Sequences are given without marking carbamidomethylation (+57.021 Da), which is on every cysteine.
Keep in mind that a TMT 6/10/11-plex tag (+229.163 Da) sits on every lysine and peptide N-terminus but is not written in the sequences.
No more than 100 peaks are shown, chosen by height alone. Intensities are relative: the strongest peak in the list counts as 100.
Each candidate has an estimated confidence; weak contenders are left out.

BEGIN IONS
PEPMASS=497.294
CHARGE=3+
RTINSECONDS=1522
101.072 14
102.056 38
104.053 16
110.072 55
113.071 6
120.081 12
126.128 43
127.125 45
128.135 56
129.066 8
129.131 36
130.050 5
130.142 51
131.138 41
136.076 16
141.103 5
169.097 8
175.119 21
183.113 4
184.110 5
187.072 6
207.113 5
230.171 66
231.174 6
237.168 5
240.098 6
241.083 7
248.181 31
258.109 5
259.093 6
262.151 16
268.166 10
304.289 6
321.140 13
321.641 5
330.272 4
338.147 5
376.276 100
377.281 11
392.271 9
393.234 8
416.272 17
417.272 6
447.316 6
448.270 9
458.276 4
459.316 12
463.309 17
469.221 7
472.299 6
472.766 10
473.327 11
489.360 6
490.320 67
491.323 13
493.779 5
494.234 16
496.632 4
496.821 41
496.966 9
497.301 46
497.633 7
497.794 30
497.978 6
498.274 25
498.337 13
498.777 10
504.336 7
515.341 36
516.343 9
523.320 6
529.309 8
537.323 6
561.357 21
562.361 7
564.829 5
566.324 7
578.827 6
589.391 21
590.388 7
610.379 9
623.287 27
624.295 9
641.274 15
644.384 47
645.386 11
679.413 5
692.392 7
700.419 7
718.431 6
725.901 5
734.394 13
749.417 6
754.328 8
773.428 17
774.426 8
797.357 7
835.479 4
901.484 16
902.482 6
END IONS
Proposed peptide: SVVEEQVNK (very high)
Modified residues: only the fixed ones | Backbone bonds with an ion: 7 of 8 | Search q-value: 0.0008 | Species: Rattus norvegicus | Order taken from the database: S1-V2
What each peak is:
imm(Q)	101.072
imm(E)	102.056
tag reporter	126.128
tag reporter	127.125
tag reporter	128.135
tag reporter	129.131
tag reporter	130.142
tag reporter	131.138
whole tag	230.171
whole tag+i	231.174
y1	376.276
y1+i	377.281
b2	416.272
b2+i	417.272
y2	490.320
y2+i	491.323
b3	515.341
b3+i	516.343
y8-17^2	578.827
y3	589.391
b4	644.384
b4+i	645.386
y4-17	700.419
b5	773.428
b5+i	774.426
b6	901.484
b6+i	902.482

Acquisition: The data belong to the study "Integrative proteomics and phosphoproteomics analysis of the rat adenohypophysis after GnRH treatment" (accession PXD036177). The sample was sourced from Rattus norvegicus. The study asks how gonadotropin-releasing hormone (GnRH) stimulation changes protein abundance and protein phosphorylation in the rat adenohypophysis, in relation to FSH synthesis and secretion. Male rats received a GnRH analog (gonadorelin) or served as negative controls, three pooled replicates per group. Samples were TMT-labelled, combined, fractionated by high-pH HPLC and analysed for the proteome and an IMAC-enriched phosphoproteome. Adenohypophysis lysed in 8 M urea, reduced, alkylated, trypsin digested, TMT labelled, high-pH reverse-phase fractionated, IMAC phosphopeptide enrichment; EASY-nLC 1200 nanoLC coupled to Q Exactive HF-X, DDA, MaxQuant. Experimental condition: material: adenohypophysis; multiplexed conditions: negative control and GnRH (gonadorelin) treated. The proteins underwent trypsin digestion. Method used for fragmentation: HCD.